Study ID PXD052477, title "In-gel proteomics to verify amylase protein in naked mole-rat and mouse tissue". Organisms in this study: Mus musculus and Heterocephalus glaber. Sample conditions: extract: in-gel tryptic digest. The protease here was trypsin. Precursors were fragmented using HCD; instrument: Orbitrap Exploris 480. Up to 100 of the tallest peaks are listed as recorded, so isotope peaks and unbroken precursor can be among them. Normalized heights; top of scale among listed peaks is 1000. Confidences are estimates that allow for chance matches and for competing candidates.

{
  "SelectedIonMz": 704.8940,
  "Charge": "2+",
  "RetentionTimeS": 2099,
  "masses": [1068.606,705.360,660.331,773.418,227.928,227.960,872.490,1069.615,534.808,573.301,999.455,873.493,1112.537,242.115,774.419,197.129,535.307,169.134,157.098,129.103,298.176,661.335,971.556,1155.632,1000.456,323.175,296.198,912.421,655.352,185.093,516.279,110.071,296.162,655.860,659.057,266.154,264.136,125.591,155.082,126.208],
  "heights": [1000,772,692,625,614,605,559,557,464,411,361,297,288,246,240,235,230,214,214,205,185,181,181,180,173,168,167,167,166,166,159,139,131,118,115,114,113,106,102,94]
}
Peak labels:
129.103 a(2)
155.082 internal GP
157.098 b(2)
169.134 internal PV-CO
185.093 internal PS
197.129 internal PV
242.115 internal GPS
296.198 internal PVV
323.175 b(4)-H2O
516.279 y(6)
534.808 y(12)++
535.307 y(12)++ 13C
573.301 y(7)
660.331 y(8)
661.335 y(8) 13C
773.418 y(9)
774.419 y(9) 13C
872.490 y(10)
873.493 y(10) 13C
971.556 y(11)
1068.606 y(12)
1069.615 y(12) 13C
1155.632 y(13)
Proposed sequence: VGPSPVVLSGPSGAGK
Posterior probability: 99%
Monoisotopic mass: 1407.7722 Da; Explained intensity: 64%; Bonds covered: 9 of 15; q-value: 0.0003; Order not shown by the fragments: V1-G2, P11-K16